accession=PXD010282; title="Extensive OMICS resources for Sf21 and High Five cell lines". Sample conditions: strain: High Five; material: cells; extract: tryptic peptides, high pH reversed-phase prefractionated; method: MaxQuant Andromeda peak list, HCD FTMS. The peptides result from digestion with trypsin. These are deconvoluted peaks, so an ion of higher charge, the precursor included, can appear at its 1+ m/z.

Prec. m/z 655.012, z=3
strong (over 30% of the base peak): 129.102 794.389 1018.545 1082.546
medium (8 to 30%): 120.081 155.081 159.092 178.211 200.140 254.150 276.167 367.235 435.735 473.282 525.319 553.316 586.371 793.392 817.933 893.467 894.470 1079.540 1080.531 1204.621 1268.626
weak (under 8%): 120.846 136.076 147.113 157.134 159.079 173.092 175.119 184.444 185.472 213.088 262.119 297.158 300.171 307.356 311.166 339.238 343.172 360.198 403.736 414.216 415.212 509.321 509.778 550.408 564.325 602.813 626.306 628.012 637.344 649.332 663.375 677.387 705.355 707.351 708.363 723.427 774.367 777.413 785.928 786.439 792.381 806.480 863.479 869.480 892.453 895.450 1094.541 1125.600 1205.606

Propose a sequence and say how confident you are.
EAKPGVLWPDM(ox)HLLANR [99%]

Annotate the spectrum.
* 159.092 = imm W
* 173.092 = a2
* 175.119 = y1
* 254.150 = internal PGV
* 311.166 = b3-H2O
* 343.172 = y3-NH3
* 360.198 = y3
* 367.235 = internal PGVL
* 403.736 = y7-CH4SO++
* 435.735 = y7++
* 473.282 = y4
* 553.316 = internal PGVLW
* 564.325 = b6-H2O
* 586.371 = y5
* 626.306 = y10-NH3++
* 649.332 = precursor-NH3+++
* 677.387 = b7-H2O
* 723.427 = y6
* 785.928 = y14-CH4SO++
* 817.933 = y14++
* 863.479 = b8-H2O
* 1018.545 = y9-CH4SO
* 1082.546 = y9
* 1204.621 = y10-CH4SO
* 1268.626 = y10

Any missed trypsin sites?
None.